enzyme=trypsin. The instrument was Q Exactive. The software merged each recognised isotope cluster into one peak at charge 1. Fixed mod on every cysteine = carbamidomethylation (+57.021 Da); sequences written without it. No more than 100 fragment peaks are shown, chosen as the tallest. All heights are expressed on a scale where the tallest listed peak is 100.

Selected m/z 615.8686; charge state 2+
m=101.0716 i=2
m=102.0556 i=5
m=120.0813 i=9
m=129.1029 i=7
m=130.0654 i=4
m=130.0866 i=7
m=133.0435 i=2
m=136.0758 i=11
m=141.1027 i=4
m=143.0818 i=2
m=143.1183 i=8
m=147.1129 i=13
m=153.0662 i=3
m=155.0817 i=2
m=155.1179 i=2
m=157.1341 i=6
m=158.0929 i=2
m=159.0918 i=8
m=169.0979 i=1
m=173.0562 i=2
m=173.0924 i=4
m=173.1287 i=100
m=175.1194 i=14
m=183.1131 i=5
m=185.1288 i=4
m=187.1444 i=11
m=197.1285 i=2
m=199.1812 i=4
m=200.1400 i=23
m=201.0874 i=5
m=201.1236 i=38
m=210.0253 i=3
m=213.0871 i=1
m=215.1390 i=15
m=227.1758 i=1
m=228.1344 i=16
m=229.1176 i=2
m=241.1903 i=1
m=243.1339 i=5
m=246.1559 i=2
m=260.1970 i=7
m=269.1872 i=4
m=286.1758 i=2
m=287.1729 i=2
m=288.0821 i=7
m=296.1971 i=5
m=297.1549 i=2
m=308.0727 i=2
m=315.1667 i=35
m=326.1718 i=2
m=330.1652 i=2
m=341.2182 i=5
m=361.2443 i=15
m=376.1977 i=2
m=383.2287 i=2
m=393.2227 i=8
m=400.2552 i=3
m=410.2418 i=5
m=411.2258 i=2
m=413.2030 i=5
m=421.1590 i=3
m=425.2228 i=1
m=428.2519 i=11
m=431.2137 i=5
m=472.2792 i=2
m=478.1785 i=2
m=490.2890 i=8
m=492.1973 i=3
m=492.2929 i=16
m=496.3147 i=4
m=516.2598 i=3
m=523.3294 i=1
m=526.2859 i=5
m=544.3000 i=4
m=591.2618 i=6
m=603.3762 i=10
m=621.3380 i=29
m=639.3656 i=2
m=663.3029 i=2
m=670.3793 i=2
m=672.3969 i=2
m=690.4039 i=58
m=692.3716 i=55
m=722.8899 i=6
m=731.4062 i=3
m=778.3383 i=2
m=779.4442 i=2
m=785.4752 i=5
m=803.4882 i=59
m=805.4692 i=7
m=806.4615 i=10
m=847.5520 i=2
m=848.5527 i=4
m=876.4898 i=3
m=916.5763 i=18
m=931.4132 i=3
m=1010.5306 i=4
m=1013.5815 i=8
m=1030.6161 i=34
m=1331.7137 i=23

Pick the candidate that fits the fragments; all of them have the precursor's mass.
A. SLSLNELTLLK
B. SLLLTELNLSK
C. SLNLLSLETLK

Choose C, SLNLLSLETLK.

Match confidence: almost certain, 99%
Peak annotations: 102.0556 is Imm-E | 129.1029 is y1-H2O | 130.0866 is y1-NH3 | 147.1129 is y1 | 173.1287 is a2 | 183.1131 is b2-H2O | 187.1444 is int(TL-CO) | 197.1285 is int(TL-H2O) | 199.1812 is int(LL-CO) | 200.1400 is int(LN-CO) | 201.1236 is b2 | 215.1390 is int(TL) | 227.1758 is int(LL) | 228.1344 is int(LN) | 243.1339 is int(LE) | 260.1970 is y2 | 287.1729 is a3 | 297.1549 is b3-H2O | 315.1667 is b3 | 330.1652 is int(SLE) | 341.2182 is int(LNL) | 361.2443 is y3 | 400.2552 is a4 | 410.2418 is b4-H2O | 411.2258 is b4-NH3 | 428.2519 is b4 | 431.2137 is int(SLET) | 472.2792 is y4-H2O | 490.2890 is y4 | 523.3294 is b5-H2O | 603.3762 is y5 | 672.3969 is y6-H2O | 690.4039 is y6 | 785.4752 is y7-H2O | 803.4882 is y7 | 916.5763 is y8 | 1013.5815 is y9-NH3 | 1030.6161 is y9